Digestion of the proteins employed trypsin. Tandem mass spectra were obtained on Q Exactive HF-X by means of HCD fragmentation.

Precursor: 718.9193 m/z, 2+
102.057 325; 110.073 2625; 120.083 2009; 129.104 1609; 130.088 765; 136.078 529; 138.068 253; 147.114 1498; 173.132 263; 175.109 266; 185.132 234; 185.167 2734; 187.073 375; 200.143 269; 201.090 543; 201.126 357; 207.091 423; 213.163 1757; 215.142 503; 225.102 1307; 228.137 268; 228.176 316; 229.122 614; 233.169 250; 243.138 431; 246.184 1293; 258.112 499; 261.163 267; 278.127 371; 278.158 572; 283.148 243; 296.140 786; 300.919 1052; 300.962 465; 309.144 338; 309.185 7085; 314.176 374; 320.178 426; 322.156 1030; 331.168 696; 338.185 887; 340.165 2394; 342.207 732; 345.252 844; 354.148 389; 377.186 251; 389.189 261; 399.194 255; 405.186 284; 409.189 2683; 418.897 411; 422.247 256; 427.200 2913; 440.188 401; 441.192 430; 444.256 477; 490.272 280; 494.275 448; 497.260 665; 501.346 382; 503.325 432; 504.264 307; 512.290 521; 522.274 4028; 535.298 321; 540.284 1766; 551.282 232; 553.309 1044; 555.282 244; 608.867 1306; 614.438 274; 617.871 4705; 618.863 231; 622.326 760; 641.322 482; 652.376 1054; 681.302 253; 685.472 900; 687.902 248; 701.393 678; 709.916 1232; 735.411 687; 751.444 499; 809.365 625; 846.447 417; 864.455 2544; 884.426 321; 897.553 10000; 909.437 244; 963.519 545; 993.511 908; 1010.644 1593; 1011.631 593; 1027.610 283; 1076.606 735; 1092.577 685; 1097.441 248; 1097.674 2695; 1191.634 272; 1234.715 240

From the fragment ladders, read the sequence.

A neutral mass of 1435.824 Da follows from the precursor at m/z 718.9193 with charge 2+.

y series read C-terminus first; origin at water plus a proton (19.018):
y1 147.114: +128.096 = K
y2 246.184: +99.070 = V
y3 345.252: +99.068 = V
y 501.346: +156.094 = a mass that would fit R, or G + V
y 614.438: +113.092 = L/I
y 685.472: +71.034 = A
y 897.553: +212.081 = a mass that would fit D + P
y 1010.644: +113.091 = L/I
y 1097.674: +87.030 = S
y 1234.715: +137.041 = H
Step from the final y ion to the whole peptide (MH+): 202.12 = an unread stretch

b ladder, starting at 1.007 for a proton, read from the N-terminus:
b 340.165: +339.158 = an unread stretch
b 427.200: +87.035 = S
b 540.284: +113.084 = L/I
b 993.511: +453.227 = an unread stretch
b 1092.577: +99.066 = V
b 1191.634: +99.057 = V
From the last b ion to the whole peptide (MH+, less water): 227.19 = an unread stretch

The complement of y 501.346 lies 57.02 from b 993.511: G

Together the steps give [202.12]HSL[212.081]ALGVVVK, with each open stretch written as its mass. Each L may be isoleucine.

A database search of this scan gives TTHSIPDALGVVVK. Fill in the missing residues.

TT weighs 202.095, for the gap of 202.12.
PD weighs 212.080, for the gap of 212.081.
The whole peptide comes to 1435.803 Da, against 1435.824 measured.

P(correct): 0.99
Ions assigned: 147.11 [y1] | 246.18 [y2] | 345.25 [y3] | 501.35 [y5] | 614.44 [y6] | 685.47 [y7] | 897.55 [y9] | 1010.64 [y10] | 1097.67 [y11] | 1234.72 [y12] | 617.87 [y12^2] | 340.17 [b3] | 427.20 [b4] | 540.28 [b5] | 993.51 [b10] | 497.26 [b10^2] | 1092.58 [b11] | 1191.63 [b12] | 129.10 [y1-18] | 130.09 [y1-17] | 608.87 [y12-18^2] | 322.16 [b3-18] | 409.19 [b4-18] | 522.27 [b5-18] | 175.11 [a2] | 512.29 [a5] | 709.92 [precursor-18^2] | 173.13 [SI-28 internal] | 185.13 [AL internal] | 187.07 [DA internal] | 201.13 [SI internal] | 207.09 [HS-18 internal] | 225.10 [HS internal] | 320.18 [HSI-18 internal] | 338.19 [HSI internal] | 553.31 [PDALGV internal] | 110.07 [H immonium]